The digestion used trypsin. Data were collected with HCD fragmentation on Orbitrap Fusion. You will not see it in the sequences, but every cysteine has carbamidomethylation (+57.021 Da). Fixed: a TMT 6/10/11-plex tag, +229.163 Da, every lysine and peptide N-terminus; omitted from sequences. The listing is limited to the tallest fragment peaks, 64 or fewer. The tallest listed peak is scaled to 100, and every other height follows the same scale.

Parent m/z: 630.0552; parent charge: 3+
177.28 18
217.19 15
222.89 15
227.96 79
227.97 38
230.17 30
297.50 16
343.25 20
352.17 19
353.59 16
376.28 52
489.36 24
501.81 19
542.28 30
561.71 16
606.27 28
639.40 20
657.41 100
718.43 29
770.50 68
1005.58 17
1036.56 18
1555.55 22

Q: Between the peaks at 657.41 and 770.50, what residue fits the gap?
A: Spacing 113.09 -> leucine or isoleucine (L/I), residue mass 113.08.

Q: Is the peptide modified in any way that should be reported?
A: Nope.

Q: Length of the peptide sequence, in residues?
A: Residue count: 13.

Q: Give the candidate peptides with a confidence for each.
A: IVSQLISSLDNLK (very high)

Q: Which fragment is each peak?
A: intact tag = 230.17 | b1 = 343.25 | y1 = 376.28 | y2 = 489.36 | b4-H2O = 639.40 | b4 = 657.41 | y4 = 718.43 | b5 = 770.50 | y7 = 1005.58

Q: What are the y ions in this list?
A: y1, y2, y4 and y7.

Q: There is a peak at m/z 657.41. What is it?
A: What appears at m/z 657.41 is b4, namely the first 4 residues (IVSQ), charge 1+.

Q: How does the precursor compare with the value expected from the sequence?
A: Computed m/z 630.0555, giving -0.5 ppm error.